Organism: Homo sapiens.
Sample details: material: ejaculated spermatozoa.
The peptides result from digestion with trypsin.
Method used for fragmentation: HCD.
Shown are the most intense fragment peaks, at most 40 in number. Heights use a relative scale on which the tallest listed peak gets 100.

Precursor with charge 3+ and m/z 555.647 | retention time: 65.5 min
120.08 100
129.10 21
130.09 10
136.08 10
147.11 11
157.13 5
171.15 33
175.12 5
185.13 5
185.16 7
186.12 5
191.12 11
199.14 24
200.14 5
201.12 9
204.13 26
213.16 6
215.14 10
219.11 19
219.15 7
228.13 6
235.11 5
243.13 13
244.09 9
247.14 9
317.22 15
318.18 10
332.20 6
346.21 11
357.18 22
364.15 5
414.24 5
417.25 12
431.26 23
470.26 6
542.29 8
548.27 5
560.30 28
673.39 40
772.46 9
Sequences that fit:
- VVFALTDFVIENLGK - 99%
Formula: C79H125N17O22
Cleavages seen: 10 of 14
Taxon: Homo sapiens
Measured neutral mass: 1663.919 Da
Fragment assignments:
120.08 100 imm(F)
129.10 21 y1-H2O
130.09 10 y1-NH3
136.08 10 ?
147.11 11 y1
157.13 5 internal AL-CO
171.15 33 a2
175.12 5 ?
185.13 5 internal AL
185.16 7 internal VI-CO
186.12 5 y2-H2O
191.12 11 internal FA-CO
199.14 24 b2
200.14 5 internal NL-CO
201.12 9 ?
204.13 26 y2
213.16 6 internal VI
215.14 10 internal LT
219.11 19 internal FA
219.15 7 internal VF-CO
228.13 6 internal NL
235.11 5 ?
243.13 13 internal IE
244.09 9 internal EN
247.14 9 internal VF
317.22 15 y3
318.18 10 internal VFA
332.20 6 internal FAL
346.21 11 b3
357.18 22 internal IEN
364.15 5 internal TDF
414.24 5 ?
417.25 12 b4
431.26 23 y4
470.26 6 internal IENL
542.29 8 y5-H2O
548.27 5 ?
560.30 28 y5
673.39 40 y6
772.46 9 y7